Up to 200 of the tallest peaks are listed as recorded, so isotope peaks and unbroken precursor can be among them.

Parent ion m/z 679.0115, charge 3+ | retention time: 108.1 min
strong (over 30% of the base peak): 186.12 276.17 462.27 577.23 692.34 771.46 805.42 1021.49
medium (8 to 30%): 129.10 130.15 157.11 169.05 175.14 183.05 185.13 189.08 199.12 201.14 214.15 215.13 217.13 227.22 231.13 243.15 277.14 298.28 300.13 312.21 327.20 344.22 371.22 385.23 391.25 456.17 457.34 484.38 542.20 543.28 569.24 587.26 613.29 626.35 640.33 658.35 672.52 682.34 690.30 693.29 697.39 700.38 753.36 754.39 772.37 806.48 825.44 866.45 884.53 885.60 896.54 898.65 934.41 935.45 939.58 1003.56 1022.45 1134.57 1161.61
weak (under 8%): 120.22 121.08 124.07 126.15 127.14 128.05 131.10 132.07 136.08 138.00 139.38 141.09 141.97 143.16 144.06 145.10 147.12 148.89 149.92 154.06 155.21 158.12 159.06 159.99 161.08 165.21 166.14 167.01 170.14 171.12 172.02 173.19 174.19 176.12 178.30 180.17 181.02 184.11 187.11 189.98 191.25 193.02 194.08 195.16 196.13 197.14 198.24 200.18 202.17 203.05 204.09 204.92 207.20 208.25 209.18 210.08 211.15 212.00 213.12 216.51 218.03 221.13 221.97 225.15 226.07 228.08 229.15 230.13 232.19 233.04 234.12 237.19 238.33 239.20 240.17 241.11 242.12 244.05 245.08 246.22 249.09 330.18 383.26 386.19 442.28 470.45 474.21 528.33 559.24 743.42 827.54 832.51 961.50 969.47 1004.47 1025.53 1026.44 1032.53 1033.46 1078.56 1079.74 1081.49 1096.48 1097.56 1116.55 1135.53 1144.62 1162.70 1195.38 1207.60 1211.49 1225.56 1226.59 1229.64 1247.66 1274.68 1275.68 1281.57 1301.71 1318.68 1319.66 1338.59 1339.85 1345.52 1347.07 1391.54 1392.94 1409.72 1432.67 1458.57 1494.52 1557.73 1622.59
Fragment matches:
175.14,y1 +R
825.44,y7
896.54,y8 +A
1025.53,y9 +E
1096.48,y10 +A
1225.56,y11 +E
613.29,y11²⁺
214.15,b2 +NV
327.20,b3 +L
626.35,b6 +ADL
697.39,b7 +A
939.58,b9 +IE
470.45,b9²⁺
692.34,b14²⁺
157.11,y1-H2O
186.12,a2
Rank 1: NVLADLAIEAEAATM[Oxidation]LAM[Oxidation]R
P(correct): 90%
Close rivals: n/a
Mass error: +0.1 ppm
Backbone bonds with an ion: 11 of 18
Protein match: Acyl-CoA dehydrogenase (MSMEG_1387, A0QS85)
Position in protein: 343-361
Measured neutral mass: 2034.013 Da

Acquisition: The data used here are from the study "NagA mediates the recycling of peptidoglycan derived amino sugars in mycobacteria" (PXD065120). Species of origin: Mycolicibacterium smegmatis. Experimental condition: material: whole cells; medium: Middlebrook 7H9; time: mid-exponential phase (OD600 0.8); genotype: wild type. enzyme=trypsin. Analysis was carried out on Orbitrap Fusion. Low-resolution MS/MS; allow 0.5 m/z on fragment masses.